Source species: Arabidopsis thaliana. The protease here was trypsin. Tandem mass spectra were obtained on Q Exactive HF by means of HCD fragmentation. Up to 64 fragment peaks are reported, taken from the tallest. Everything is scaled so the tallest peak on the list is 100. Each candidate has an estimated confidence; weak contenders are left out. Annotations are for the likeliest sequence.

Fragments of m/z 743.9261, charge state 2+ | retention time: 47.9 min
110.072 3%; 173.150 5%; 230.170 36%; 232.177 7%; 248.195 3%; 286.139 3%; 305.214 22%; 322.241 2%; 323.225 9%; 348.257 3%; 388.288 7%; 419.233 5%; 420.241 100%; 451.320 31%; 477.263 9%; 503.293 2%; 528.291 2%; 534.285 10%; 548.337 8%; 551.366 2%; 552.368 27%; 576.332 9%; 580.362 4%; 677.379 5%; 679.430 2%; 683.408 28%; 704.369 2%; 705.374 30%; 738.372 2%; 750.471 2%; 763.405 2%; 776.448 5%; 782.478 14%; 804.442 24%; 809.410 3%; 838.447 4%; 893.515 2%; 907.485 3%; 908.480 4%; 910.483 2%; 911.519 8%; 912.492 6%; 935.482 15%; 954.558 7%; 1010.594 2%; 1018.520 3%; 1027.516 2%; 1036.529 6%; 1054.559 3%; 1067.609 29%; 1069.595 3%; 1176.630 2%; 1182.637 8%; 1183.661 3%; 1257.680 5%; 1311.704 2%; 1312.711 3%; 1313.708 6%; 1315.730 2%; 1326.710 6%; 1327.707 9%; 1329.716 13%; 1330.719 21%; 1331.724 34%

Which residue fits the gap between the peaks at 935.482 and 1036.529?
The step is 101.047; threonine (T) has residue mass 101.048 and matches it.

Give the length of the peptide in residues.
Residue count: 8.

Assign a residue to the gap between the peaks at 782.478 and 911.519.
They sit 129.041 apart, and that matches glutamate (E) (residue mass 129.043).

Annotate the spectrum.
451.320 is y1 +K(tmtpro), 552.368 is y2 +T, 683.408 is y3 +M, 782.478 is y4 +V, 911.519 is y5 +E, 1010.594 is y6 +V, 1067.609 is y7 +G, 420.241 is b1 +(tmtpro)-N(deam), 477.263 is b2 +G, 576.332 is b3 +V, 705.374 is b4 +E, 804.442 is b5 +V, 935.482 is b6 +M, 1036.529 is b7 +T, 893.515 is y5-H2O, 1018.520 is b7-H2O, 548.337 is a3, 677.379 is a4, 776.448 is a5, 907.485 is a6, 286.139 is int GVE, 305.214 is tag ion

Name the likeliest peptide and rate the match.
(tmtpro)-N(deam)GVEVMTK(tmtpro)
Match confidence: very strong

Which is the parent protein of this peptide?
Probable ribose-5-phosphate isomerase 3, chloroplastic (RPI3, Q9S726), residues 269 to 276.

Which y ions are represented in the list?
y1, y2, y3, y4, y5, y6 and y7.

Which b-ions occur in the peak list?
b1, b2, b3, b4, b5, b6 and b7.